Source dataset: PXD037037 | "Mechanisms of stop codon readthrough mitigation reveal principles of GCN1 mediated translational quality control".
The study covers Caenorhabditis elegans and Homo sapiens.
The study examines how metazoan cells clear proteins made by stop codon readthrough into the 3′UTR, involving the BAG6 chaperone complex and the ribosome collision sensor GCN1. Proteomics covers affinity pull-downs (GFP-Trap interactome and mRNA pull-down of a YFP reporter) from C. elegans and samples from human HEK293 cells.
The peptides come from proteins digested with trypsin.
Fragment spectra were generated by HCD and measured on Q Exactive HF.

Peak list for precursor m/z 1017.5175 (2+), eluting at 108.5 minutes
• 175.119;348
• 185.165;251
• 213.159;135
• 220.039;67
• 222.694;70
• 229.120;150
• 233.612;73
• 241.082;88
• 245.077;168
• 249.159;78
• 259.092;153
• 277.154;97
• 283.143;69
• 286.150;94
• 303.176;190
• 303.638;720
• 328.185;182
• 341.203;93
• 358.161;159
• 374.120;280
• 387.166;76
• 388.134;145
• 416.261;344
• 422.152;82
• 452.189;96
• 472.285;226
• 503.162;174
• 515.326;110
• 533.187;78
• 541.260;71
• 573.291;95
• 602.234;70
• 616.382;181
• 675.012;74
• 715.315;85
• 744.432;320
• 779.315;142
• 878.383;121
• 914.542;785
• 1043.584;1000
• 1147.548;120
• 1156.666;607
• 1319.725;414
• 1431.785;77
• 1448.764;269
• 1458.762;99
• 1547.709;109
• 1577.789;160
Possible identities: {"VLDEEEYIEGLQTVIQR": 0.99}
Modifications: none
Bond coverage: 14 of 16
Source protein: Splicing factor ESS-2 homolog (ESS2, Q96DF8)
Species: Homo sapiens
Precursor neutral mass: 2033.020 Da
Interpreted peaks: y1 = 175.119; a2 = 185.165; b2 = 213.159; internal LD = 229.120; internal EE-H2O = 241.082; internal DE = 245.077; internal YI-CO = 249.159; internal EE = 259.092; internal YI = 277.154; y2-NH3 = 286.150; y2 = 303.176; b3 = 328.185; internal LDE = 358.161; internal DEE = 374.120; internal EEE = 388.134; y3 = 416.261; internal EEY = 422.152; internal DEEE = 503.162; y4 = 515.326; y5 = 616.382; b6 = 715.315; y6 = 744.432; b7 = 878.383; y8 = 914.542; y9 = 1043.584; y10 = 1156.666; y11 = 1319.725; y12 = 1448.764; y13 = 1577.789